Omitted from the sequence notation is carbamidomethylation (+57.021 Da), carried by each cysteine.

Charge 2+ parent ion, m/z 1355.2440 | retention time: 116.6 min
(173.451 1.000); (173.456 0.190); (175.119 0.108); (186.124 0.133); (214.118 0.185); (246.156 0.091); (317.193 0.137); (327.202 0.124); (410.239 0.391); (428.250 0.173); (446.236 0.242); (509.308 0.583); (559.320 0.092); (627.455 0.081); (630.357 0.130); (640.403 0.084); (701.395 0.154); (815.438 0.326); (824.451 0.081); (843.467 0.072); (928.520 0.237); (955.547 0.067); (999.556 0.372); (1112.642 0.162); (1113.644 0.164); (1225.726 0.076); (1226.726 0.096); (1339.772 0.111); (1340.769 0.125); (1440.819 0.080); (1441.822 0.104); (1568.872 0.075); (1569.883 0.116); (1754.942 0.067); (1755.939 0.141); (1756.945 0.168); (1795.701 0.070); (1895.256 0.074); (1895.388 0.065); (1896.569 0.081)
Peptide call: NVLTVISDIADQTNLLALNAAIEAAR
P(correct): 0.99
Modified residues: none
Formula: C117H201N33O40
Precursor error: +1.0 ppm
Cleavages seen: 20 of 25
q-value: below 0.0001
Order not fixed by the main ion series: N1-V2, V5-I6, S7-I9, A10-D11
Explained peaks:
175.119: y1
186.124: a2
214.118: b2
246.156: y2
317.193: y3
327.202: b3
410.239: b4-H2O
428.250: b4
446.236: y4
509.308: b5-H2O
559.320: y5
630.357: y6
640.403: b6
701.395: y7
815.438: y8
824.451: b8-H2O
928.520: y9
955.547: b9
999.556: y10
1112.642: y11
1113.644: y11 isotope
1225.726: y12
1226.726: y12 isotope
1339.772: y13
1340.769: y13 isotope
1440.819: y14
1441.822: y14 isotope
1568.872: y15
1569.883: y15 isotope
1754.942: y17

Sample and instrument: The study covers Sulfurospirillum multivorans and Sulfurospirillum cavolei NBRC 109482. Experimental condition: material: cells; extract: crude extract, short SDS gel cleanup. The digesting enzyme was trypsin. Spectra were acquired by HCD fragmentation; the instrument was Orbitrap Fusion.